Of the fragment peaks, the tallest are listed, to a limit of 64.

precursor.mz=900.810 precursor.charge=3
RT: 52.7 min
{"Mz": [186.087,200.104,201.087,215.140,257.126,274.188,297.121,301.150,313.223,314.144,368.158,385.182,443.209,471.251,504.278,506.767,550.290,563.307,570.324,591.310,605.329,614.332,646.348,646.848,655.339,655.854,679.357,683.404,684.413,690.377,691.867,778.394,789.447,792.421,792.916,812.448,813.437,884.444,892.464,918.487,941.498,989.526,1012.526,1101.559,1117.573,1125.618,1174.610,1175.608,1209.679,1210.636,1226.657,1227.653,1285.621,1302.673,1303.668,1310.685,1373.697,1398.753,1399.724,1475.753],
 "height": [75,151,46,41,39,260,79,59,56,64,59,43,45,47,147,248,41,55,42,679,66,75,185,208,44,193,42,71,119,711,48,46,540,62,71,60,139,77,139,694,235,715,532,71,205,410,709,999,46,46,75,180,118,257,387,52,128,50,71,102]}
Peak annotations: 274.188: y2, 504.278: y4, 591.310: y5, 690.377: y6, 789.447: y7, 918.487: y8, 989.526: y9, 1117.573: y10, 1174.610: y11, 1302.673: y12, 1373.697: y13, 313.223: b3, 570.324: b5, 683.404: b6, 812.448: b7, 941.498: b8, 471.251: b8 2+, 1012.526: b9, 506.767: b9 2+, 1125.618: b10, 563.307: b10 2+, 1226.657: b11, 1398.753: b13, 792.421: b15 2+, 550.290: y10-H2O 2+, 1285.621: y12-NH3, 605.329: b11-NH3 2+, 1310.685: b12-NH3, 655.854: b12-NH3 2+, 186.087: int QG, 200.104: int AQ, 201.087: int EA, 215.140: int LT, 257.126: int AQG, 301.150: int TAQ, 314.144: int QGQ, 385.182: int AQGQ, 792.916: b15 2+ isotope, 1175.608: y11 isotope, 1303.668: y12 isotope
Sequences that fit: {"KAIEQLEEALTTAQGQAEVVSTEVR": "99%"}
Elemental formula: C114H194N32O43
Monoisotopic mass: 2699.3978 Da
Intensity explained: 84%
Bond coverage: 19 of 24
From protein: Membrane spanning protein (RAM_02195, A0A9R0NQV5)
Position in protein: 116-140
Organism: Amycolatopsis mediterranei
Neutral mass: 2699.408 Da
Stretches of unproven order: K1-I3, E4-Q5, T22-E23, V24-R25

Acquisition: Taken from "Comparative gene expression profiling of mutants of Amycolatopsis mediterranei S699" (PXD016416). Organism: Amycolatopsis mediterranei S699. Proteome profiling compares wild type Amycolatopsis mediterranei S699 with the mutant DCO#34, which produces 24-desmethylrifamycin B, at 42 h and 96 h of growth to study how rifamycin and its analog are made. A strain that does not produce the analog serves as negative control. The protease here was trypsin. Instrument | Q Exactive.